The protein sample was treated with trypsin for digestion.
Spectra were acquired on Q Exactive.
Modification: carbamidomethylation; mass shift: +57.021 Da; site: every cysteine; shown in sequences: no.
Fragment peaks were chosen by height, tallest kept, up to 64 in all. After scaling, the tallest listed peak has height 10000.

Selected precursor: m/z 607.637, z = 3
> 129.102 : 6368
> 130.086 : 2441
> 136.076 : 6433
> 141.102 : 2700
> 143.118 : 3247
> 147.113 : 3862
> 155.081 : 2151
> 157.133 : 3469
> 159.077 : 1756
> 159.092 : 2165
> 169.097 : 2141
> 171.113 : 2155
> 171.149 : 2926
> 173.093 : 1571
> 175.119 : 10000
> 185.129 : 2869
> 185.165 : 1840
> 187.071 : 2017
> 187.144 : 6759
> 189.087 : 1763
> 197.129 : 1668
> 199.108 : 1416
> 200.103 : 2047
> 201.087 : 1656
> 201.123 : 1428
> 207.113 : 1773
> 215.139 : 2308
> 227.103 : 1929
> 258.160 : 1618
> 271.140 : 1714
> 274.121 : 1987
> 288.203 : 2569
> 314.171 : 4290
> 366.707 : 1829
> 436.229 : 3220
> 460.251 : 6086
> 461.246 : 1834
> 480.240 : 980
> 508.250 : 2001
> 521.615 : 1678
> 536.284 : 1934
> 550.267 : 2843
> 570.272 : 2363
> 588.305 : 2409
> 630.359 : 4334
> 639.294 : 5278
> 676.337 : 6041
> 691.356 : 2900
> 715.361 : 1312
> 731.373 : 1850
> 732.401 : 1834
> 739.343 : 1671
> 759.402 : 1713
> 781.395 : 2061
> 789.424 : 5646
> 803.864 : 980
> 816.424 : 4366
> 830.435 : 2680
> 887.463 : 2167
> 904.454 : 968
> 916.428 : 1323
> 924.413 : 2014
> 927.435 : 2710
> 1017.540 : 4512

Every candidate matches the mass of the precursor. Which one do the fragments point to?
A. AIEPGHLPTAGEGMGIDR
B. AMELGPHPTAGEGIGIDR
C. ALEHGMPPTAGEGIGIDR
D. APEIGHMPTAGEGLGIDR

C, namely ALEHGMPPTAGEGIGIDR. Series b and y, matched ions: 4 for A, 6 for B, 10 for C and 7 for D.

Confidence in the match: confident
What each peak is: y1 (175.12) | y4 (460.25) | y6 (630.36) | y7 (759.40) | y8 (816.42) | y9 (887.46) | b2 (185.13) | b3 (314.17) | b5 (508.25) | b6 (639.29) | b9-H2O (916.43) | a2 (157.13)